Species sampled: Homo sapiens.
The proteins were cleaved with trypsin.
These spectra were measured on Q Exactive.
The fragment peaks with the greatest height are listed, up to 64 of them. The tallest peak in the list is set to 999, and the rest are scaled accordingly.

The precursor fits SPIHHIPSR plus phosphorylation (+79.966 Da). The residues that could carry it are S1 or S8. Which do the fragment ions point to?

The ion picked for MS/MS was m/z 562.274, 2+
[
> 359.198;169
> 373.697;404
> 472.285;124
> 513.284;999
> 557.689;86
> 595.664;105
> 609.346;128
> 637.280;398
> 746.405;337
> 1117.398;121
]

The modified residue is S1: S[+79.9663]PIHHIPSR. Ion evidence (y3+ at 359.198, y5+ at 609.346 and y6+ at 746.405) fits S1, not S8.

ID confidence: 99%
Assignments:
359.198 y3+
472.285 y4+
513.284 precursor-H3PO4++
609.346 y5+
746.405 y6+